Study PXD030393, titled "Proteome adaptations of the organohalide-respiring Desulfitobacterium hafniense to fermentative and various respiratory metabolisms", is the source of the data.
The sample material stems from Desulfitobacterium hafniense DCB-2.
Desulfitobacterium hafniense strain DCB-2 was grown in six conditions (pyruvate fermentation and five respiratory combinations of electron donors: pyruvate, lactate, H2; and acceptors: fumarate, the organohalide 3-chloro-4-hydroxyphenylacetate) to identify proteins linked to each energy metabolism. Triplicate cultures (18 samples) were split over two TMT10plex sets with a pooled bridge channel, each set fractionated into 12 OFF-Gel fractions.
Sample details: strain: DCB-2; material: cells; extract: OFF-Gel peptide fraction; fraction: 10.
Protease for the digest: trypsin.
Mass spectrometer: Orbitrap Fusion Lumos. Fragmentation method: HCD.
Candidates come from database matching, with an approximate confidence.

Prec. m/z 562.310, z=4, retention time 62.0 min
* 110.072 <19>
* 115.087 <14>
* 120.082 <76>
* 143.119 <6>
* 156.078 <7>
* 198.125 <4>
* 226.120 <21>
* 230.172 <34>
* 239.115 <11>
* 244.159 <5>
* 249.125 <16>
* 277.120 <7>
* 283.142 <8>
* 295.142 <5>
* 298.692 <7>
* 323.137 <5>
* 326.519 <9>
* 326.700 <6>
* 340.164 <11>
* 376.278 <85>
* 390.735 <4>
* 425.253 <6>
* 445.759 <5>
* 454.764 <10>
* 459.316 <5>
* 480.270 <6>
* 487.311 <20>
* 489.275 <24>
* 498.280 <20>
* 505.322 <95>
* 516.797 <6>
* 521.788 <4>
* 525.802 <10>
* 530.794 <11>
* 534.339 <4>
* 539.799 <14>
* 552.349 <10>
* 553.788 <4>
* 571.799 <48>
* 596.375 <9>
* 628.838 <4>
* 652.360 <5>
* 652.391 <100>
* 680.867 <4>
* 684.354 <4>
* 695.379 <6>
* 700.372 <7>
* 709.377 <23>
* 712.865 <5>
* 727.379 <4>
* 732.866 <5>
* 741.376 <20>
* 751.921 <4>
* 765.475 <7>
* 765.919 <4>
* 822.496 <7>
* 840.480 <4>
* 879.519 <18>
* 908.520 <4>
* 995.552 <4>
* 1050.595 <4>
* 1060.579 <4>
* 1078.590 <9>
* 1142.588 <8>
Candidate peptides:
1. HTK[+229.1629]PSQSM[+15.9949]PQGGIFEK[+229.1629] (99%)
Modified residues: a TMT 6/10/11-plex tag on K3, oxidation on M8 and a TMT 6/10/11-plex tag on K16
Molecular formula: C93[13C]8H162N24[15N]2O29S
Calculated monoisotopic mass: 2245.1931 Da
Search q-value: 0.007
Protein match: Large ribosomal subunit protein uL24 (rplX, Q250M1)
Position in protein: 51-66
Taxon: Desulfitobacterium hafniense
Stretches of unproven order: H1-T2, P4-S5, P9-Q10
Matched peaks: 376.278 (y(1)), 505.322 (y(2)), 652.391 (y(3)), 326.700 (y(3)++), 765.475 (y(4)), 822.496 (y(5)), 879.519 (y(6)), 239.115 (b(2)), 596.375 (b(3)), 298.692 (b(3)++), 390.735 (b(5)++), 908.520 (b(6)), 454.764 (b(6)++), 995.552 (b(7)), 498.280 (b(7)++), 1142.588 (b(8)), 571.799 (b(8)++), 684.354 (b(10)++), 712.865 (b(11)++), 741.376 (b(12)++), 487.311 (y(2)-H2O), 244.159 (y(2)-H2O++), 445.759 (b(6)-H2O++), 489.275 (b(7)-H2O++), 1078.590 (b(8)-CH4SO), 732.866 (b(12)-NH3++), 198.125 (int PQ-CO), 226.120 (int PQ), 249.125 (int FE-CO), 277.120 (int FE), 283.142 (int PQG), 340.164 (int PQGG), 459.316 (int TK[+229.1629]), 110.072 (Imm-H), 120.082 (Imm-F), 230.172 (tag ion)